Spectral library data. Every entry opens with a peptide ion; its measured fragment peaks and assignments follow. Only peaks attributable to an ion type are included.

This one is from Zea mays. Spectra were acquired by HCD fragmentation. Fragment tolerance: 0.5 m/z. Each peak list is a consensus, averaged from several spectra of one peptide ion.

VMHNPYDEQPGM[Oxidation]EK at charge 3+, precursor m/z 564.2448
986.48[0.107] [b(8)]
949.51[0.059] [y(8)]
858.45[0.059] [b(7) isotope]
857.46[0.208] [b(7)]
834.50[0.053] [y(7)]
742.42[0.112] [b(6)]
688.39[0.122] [y(6)-NH3]
578.38[0.196] [y(5) isotope]
577.37[1.000] [y(5)]
559.37[0.069] [y(5)-H2O]
483.33[0.078] [b(4) isotope]
482.32[0.458] [b(4)]
481.48[0.063] [y(4) isotope]
480.29[0.198] [y(4)]
465.29[0.154] [b(4)-NH3]
454.30[0.093] [a(4)]
429.35[0.133] [b(7)(2+)]
368.24[0.252] [b(3)]
289.25[0.234] [y(5)(2+)]
276.22[0.088] [y(2)]
212.17[0.497] [y(3)(2+)]
147.17[0.087] [y(1)]
136.09[0.282] [imm Y]
Reliability: confident

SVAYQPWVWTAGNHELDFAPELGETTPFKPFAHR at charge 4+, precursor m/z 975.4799
1727.11[0.176] [y(15)]
1484.99[0.154] [y(26)(2+)]
1387.93[0.186] [y(12)]
1341.59[0.203] [y(24)(2+)]
1306.04[0.227] [y(23)(2+)]
1201.81[0.174] [y(10)]
1117.95[1.000] [y(29)(3+)]
1100.72[0.158] [y(9)]
1085.45[0.250] [y(28)(3+)]
1042.72[0.141] [b(18)-H2O(2+)]
1000.68[0.294] [y(8) isotope]
999.69[0.628] [y(8)]
990.38[0.276] [y(26)(3+)]
899.76[0.200] [y(16)(2+)]
863.94[0.317] [b(15)(2+) or y(15)(2+)]
627.44[0.317] [y(5)]
421.38[0.194] [b(4)]
383.24[0.258] [y(3)]
258.22[0.556] [b(3)]
187.14[0.367] [b(2)]
175.17[0.240] [y(1)]
159.09[0.438] [imm W]
136.01[0.552] [imm Y]
Reliability: confident